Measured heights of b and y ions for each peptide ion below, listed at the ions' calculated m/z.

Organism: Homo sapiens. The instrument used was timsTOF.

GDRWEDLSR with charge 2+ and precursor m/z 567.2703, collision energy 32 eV
375.235=496 y3
490.262=437 y4
515.236=503 b4
619.305=303 y5
644.279=422 b5
759.306=385 b6
805.384=999 y6
872.390=340 b7
959.422=385 b8
1076.512=437 y8

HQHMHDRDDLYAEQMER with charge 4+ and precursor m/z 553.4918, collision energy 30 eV
266.125=204 b2
282.134=168 y4^2
304.162=209 y2
403.184=255 b3
435.202=445 y3
534.224=182 b4
563.261=394 y4
586.736=350 b9^2
643.278=999 b10^2
692.303=310 y5
724.810=247 b11^2
760.328=204 b12^2
763.340=187 y6
824.850=195 b13^2
926.404=157 y7

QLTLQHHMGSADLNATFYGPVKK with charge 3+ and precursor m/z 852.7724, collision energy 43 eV
470.269=856 y8^2
471.329=999 y4
505.787=745 y9^2
602.798=666 b11^2
660.312=500 b12^2
691.414=301 y6
773.875=262 b14^2
838.482=555 y7
858.458=373 b7
939.530=444 y8
986.989=571 y18^2
1010.567=166 y9
1124.610=444 y10
1158.084=539 y21^2
1352.721=87 y12

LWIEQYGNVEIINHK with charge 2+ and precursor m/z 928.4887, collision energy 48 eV
284.172=859 y2
300.171=999 b2
398.215=355 y3
413.255=607 b3
511.299=579 y4
542.297=420 b4
624.383=84 y5
670.356=420 b5
753.425=196 y6
833.419=355 b6
966.537=476 y8
1023.558=486 y9
1103.552=196 b9
1186.621=103 y10
1314.680=458 y11

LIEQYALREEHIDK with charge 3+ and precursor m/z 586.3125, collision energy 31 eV
227.175=280 b2
375.224=183 y3
520.280=210 y8^2
555.799=193 y9^2
637.330=276 y10^2
641.325=140 y5
701.360=396 y11^2
765.881=999 y12^2
822.423=140 y13^2
926.469=233 y7
987.562=130 b8
1110.590=37 y9
1382.706=67 b11

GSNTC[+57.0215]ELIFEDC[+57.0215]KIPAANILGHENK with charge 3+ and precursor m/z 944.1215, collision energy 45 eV
520.182=524 b5
582.312=631 y11^2
584.279=360 y5
638.854=999 y12^2
697.363=287 y6
782.917=598 y14^2
875.393=369 b8
978.486=565 y17^2
995.527=377 y9
1035.028=540 y18^2
1067.501=655 b19^2
1163.617=467 y11
1276.701=442 y12
1285.604=614 b23^2
1286.630=720 y22^2

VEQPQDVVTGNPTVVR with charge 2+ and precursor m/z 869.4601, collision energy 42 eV
357.177=803 b3
571.356=741 y5
582.288=371 b5
685.399=824 y6
697.315=628 b6
742.421=577 y7
796.384=113 b7
843.468=999 y8
942.537=463 y9
1041.605=113 y10
1156.632=577 y11
1167.564=515 b11
1381.743=412 y13

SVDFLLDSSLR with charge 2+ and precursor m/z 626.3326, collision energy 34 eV
302.135=844 b3
375.235=664 y3
449.203=490 b4
462.267=999 y4
577.294=440 y5
690.378=689 y6
803.462=62 y7
950.531=434 y8
964.462=341 b9
1065.557=391 y9

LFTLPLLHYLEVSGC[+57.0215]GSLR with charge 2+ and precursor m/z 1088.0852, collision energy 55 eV
261.160=545 b2
362.207=555 b3
475.292=878 b4
572.344=555 b5
649.309=999 y6
685.428=343 b6
736.341=646 y7
835.409=565 y8
935.571=252 b8
964.452=676 y9
1077.536=616 y10
1211.719=646 b10
1240.599=373 y11

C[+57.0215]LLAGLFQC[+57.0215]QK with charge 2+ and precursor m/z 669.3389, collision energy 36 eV
435.202=999 y3
563.261=97 y4
710.329=572 y5
823.413=446 y6
880.435=524 y7
951.472=456 y8
1064.556=204 y9

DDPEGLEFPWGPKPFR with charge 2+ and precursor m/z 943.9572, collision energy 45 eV
328.114=999 b3
419.240=775 y3
514.178=411 b5
627.262=112 b6
644.388=821 y5
701.409=345 y6
756.305=486 b7
887.489=467 y7
903.373=112 b8
984.541=831 y8
1131.610=318 y9
1260.652=336 y10
1373.736=205 y11
1430.758=252 y12

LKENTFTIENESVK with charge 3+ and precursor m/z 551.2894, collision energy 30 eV
246.181=280 y2
333.213=242 y3
367.198=268 b6^2
371.229=242 b3
417.721=635 b7^2
462.256=284 y4
485.272=284 b4
576.299=794 y5
586.320=138 b5
641.320=171 y11^2
705.341=999 y6
733.388=117 b6
818.425=301 y7
834.436=125 b7
919.473=355 y8
947.520=188 b8
1066.542=238 y9
1190.605=88 b10

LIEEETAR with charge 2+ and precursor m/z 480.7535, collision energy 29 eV
347.204=152 y3
476.246=358 y4
605.289=407 y5
734.332=999 y6
786.388=198 b7
847.416=157 y7